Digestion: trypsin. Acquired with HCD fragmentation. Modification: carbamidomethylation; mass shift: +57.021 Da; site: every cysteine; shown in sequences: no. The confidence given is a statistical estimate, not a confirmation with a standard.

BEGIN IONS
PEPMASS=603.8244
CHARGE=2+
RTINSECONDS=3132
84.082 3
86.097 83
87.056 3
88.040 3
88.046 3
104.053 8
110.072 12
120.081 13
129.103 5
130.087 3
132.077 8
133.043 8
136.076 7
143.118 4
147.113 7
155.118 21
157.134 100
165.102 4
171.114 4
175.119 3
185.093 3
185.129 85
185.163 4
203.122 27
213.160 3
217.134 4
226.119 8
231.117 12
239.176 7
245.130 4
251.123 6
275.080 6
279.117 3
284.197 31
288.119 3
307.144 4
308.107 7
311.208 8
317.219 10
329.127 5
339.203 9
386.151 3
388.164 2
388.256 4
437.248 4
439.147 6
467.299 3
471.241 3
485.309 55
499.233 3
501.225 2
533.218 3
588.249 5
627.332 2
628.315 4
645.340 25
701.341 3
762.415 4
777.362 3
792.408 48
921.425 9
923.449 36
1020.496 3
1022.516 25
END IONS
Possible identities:
#1 AIVMFCPAGLK [confident]
Mods: only the fixed ones | Matched intensity: 81% | Backbone bonds with an ion: 8 of 10 | Measured neutral mass: 1205.634 Da
Peaks accounted for:
157.134	a2
185.129	b2
86.097	imm. L/I
485.309	y5
792.408	y7
923.449	y8
284.197	b3
203.122	int(VM-CO)
1022.516	y9
645.340	y6
120.081	imm. F
231.117	int(VM)
317.219	y3
339.203	int(PAGL)
133.043	imm. C(cam)
104.053	imm. M
226.119	int(PAG)
308.107	int(FC)
147.113	y1
251.123	int(MF-CO)
439.147	int(MFC)
329.127	int(CPA)
129.103	y1-H2O
171.114	int(GL)
185.163	int(IV-CO)
628.315	y6-NH3
388.256	y4
143.118	int(GL-CO)
130.087	y1-NH3
213.160	int(IV)
279.117	int(MF)
84.082	imm. K-NH3
386.151	int(CPAG)